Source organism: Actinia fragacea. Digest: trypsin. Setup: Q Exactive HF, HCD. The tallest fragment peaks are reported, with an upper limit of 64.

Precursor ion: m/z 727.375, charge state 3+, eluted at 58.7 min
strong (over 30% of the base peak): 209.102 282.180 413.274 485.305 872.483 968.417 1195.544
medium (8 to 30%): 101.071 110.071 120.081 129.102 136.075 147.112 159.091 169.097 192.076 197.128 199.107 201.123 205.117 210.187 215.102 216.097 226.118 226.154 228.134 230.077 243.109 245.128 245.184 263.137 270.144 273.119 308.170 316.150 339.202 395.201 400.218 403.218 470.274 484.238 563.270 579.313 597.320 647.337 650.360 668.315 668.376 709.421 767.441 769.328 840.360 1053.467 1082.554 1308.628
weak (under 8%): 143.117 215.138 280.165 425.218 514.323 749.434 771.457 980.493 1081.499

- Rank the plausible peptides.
  AHVSWSGDQLNIPKPFPTVS (very strong)

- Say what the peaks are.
  immonium Q	101.071
immonium H	110.071
immonium F	120.081
immonium W	159.091
y2	205.117
b2	209.102
b3	308.170
b4	395.201
y4	403.218
internal PKPF	470.274
b5-H2O	563.270
y6	647.337
b6	668.315
internal PKPFPT	668.376
b8	840.360
y8	872.483
b9	968.417
b10	1081.499
b11	1195.544
b12	1308.628

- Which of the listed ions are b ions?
  b2, b3, b4, b6, b8, b9, b10, b11 and b12.

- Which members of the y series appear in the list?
  y2, y4, y6 and y8.

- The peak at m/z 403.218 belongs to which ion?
  The peak at m/z 403.218 is assigned to y4, which represents the last 4 residues (PTVS), charge 1+.